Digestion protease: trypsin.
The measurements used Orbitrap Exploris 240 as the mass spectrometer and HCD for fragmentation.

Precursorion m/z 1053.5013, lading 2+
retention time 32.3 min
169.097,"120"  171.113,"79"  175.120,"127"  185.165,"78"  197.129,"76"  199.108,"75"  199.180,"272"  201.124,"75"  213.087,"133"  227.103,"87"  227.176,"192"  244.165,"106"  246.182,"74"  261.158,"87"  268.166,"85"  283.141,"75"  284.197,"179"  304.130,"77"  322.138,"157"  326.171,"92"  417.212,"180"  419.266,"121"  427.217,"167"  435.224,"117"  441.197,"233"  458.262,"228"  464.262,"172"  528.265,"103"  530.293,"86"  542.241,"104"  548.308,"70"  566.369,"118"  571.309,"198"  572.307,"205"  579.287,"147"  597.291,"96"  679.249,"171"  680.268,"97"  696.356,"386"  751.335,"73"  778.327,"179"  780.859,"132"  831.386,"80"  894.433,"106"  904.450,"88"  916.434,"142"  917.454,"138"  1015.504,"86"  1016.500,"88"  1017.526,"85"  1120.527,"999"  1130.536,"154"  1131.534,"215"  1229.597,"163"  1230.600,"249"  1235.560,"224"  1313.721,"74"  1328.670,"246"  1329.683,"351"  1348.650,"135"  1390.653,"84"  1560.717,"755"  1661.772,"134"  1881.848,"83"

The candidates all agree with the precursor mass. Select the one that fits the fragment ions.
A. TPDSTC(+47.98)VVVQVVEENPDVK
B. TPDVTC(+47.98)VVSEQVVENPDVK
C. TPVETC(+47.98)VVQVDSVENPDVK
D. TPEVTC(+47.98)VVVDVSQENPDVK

D (TPEVTC(+47.98)VVVDVSQENPDVK). How many b and y ions match? 4 for A, 4 for B, 10 for C and 13 for D.

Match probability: 0.90
Peak identities:
* 246.18 = y2+
* 458.26 = y4+
* 572.31 = y5+
* 916.43 = y8+
* 1015.50 = y9+
* 1130.54 = y10+
* 1229.60 = y11+
* 1328.67 = y12+
* 199.11 = b2+
* 427.22 = b4+
* 528.27 = b5+
* 679.25 = b6+
* 778.33 = b7+
* 1560.72 = y14-H2O+
* 780.86 = y14-H2O++
* 1661.77 = y15-H2O+
* 831.39 = y15-H2O++
* 171.11 = a2+
* 326.17 = internal PEV
* 1016.50 = y9+ isotope
* 1131.53 = y10+ isotope
* 1329.68 = y12+ isotope